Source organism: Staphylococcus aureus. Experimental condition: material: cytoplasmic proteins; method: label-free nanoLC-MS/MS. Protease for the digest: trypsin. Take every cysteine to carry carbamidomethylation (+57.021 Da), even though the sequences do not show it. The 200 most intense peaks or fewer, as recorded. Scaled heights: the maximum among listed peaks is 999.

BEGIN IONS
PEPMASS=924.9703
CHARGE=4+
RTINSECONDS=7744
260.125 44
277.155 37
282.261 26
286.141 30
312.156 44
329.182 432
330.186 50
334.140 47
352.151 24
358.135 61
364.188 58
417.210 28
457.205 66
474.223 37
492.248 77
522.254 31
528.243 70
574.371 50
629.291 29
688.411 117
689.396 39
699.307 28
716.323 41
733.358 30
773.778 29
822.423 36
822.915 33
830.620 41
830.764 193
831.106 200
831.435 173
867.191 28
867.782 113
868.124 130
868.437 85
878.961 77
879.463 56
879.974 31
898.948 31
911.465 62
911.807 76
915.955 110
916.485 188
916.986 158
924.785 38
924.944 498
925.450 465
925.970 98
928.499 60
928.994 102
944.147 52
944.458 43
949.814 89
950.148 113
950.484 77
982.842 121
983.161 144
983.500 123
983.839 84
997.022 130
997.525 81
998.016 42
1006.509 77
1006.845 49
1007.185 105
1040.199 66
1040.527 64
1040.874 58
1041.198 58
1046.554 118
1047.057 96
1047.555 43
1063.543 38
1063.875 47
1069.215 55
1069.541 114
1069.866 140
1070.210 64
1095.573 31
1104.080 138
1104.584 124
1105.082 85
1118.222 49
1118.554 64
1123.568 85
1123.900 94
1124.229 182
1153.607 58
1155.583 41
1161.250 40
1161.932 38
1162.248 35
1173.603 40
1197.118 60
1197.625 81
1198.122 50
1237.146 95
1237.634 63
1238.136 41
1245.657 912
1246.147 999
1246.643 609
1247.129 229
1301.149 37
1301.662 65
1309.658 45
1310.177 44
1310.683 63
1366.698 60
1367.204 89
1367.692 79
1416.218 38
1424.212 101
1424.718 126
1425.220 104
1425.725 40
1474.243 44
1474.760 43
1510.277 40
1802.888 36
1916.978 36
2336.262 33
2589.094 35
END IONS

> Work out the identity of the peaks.
y5: 574.371
y6 +N: 688.411
y11: 1173.603
y15++: 822.423
y16++ +L: 878.961
y17++ +V: 928.499
y18++ +H: 997.022
y19++ +V: 1046.554
y20++ +D: 1104.080
y21++ +V: 1153.607
y22++ +S: 1197.118
y23++ +P: 1245.657
y23+++: 830.764
y24++ +Q: 1309.658
y25++ +N: 1366.698
y25+++: 911.465
y26++ +D: 1424.212
y26+++: 949.814
y27+++ +V: 982.842
y28+++ +A: 1006.509
y29+++ +T: 1040.199
y30+++ +S: 1069.215
y31+++ +Y: 1123.568
y32+++ +I: 1161.250
b3 +SQI: 329.182
b4 +Y: 492.248
b31+++: 1118.222
y11-H2O: 1155.583
y20-NH3++: 1095.573
y23-NH3++: 1237.146
y24-NH3++: 1301.149
b3-NH3: 312.156
b7-H2O: 733.358
int. STA: 260.125
int. IY: 277.155
int. AVD: 286.141
int. YST-H2O: 334.140
int. YST: 352.151
int. DNQ: 358.135
int. IYS: 364.188
int. VDNQ: 457.205
b3 M+1: 330.186
y23+++ M+1: 831.106
y23+++ M+2: 831.435
y16++ M+1: 879.463
y25+++ M+1: 911.807
y17++ M+1: 928.994
y26+++ M+1: 950.148
y26+++ M+2: 950.484
y18++ M+1: 997.525
y28+++ M+1: 1006.845
y28+++ M+2: 1007.185
y29+++ M+1: 1040.527
y19++ M+1: 1047.057
y19++ M+2: 1047.555
y30+++ M+1: 1069.541
y30+++ M+2: 1069.866
y30+++ M+3: 1070.210
y20++ M+1: 1104.584
y20++ M+2: 1105.082
b31+++ M+1: 1118.554
y31+++ M+1: 1123.900
y31+++ M+2: 1124.229
y22++ M+1: 1197.625
y22++ M+2: 1198.122
y25++ M+1: 1367.204
y26++ M+1: 1424.718
y26++ M+2: 1425.220
y26++ M+3: 1425.725

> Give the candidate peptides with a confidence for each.
SQIYSTAVDNQPSVDVHVLQGERPMAADNKTLGR
Conf.: very high
Also possible: none

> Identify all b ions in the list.
b3, b4 and b31.